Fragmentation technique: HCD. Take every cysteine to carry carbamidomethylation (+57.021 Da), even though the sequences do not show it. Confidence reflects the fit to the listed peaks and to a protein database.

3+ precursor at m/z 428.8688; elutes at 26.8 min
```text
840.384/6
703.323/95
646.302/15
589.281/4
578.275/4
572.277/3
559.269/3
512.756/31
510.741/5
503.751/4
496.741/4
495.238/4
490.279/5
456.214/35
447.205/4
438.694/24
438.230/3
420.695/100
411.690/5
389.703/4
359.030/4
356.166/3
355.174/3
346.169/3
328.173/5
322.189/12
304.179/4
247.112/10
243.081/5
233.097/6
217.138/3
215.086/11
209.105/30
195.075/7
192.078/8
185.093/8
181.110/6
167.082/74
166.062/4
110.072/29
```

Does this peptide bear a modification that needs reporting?
No, there is none to report.

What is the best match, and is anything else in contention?
  EMLAHGGGREPM: 99%

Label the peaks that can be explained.
420.695 is y8^2+; 703.323 is y7; 456.214 is y9^2+; 512.756 is y10^2+; 209.105 is int. AH; 110.072 is imm H; 646.302 is y6; 322.189 is int. LAH; 247.112 is y2; 840.384 is y8; 233.097 is a2; 181.110 is int. AH-28; 510.741 is b10-18^2+; 411.690 is y8-18^2+; 243.081 is b2-18; 328.173 is int. GGGR; 578.275 is y11^2+; 503.751 is y10-18^2+; 589.281 is y5; 447.205 is y9-18^2+; 356.166 is b3-18; 559.269 is b11-18^2+

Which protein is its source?
Mitochondrial intermediate peptidase (MIPEP, Q99797), residues 666 to 677.